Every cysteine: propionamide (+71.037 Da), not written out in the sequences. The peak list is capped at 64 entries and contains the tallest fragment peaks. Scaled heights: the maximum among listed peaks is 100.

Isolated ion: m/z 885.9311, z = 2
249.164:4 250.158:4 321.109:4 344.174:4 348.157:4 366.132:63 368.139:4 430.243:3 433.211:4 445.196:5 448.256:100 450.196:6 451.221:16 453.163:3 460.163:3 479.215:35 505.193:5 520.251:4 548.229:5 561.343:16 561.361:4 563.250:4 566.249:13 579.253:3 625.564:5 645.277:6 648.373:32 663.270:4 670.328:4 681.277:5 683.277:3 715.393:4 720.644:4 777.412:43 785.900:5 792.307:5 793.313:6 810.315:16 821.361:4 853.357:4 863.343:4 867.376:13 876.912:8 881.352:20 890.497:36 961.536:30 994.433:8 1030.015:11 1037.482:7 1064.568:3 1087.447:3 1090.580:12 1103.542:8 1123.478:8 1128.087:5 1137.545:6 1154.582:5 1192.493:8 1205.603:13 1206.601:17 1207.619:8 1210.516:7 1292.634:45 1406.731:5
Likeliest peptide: SDYISDEALESLPGFK
Est. probability: 99%
PTMs: none
Formula: C79H119N17O29
Bond coverage: 10 of 15
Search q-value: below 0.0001
Protein: Glycerophosphocholine cholinephosphodiesterase ENPP6 (ENPP6, Q6UWR7)
Position in protein: 36-51
Organism: Homo sapiens
Precursor neutral mass: 1769.848 Da
Residues the ladder does not order: S1-Y3, P13-K16
Assignments:
366.132	b3
430.243	y4-18
445.196	internal ISDE
448.256	y4
451.221	a4
479.215	b4
548.229	b5-18
561.343	y5
566.249	b5
648.373	y6
663.270	b6-18
681.277	b6
777.412	y7
792.307	b7-18
810.315	b7
853.357	a8
863.343	b8-18
876.912	precursor-18^2
881.352	b8
890.497	y8
961.536	y9
994.433	b9
1090.580	y10
1123.478	b10
1192.493	b11-18
1205.603	y11
1206.601	y11+i
1210.516	b11
1292.634	y12

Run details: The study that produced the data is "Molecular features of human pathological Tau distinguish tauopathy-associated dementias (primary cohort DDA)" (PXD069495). The sample derives from Homo sapiens. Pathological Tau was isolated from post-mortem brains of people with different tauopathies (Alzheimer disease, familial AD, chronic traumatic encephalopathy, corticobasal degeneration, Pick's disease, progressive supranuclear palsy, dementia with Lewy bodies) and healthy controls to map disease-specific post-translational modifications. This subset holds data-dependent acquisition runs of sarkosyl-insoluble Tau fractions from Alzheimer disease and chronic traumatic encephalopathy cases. Recorded for this sample: material: cerebral cortex; clinical group: chronic traumatic encephalopathy; extract: sarkosyl-insoluble fraction. The proteins had been digested by trypsin. Spectra were acquired on timsTOF Pro.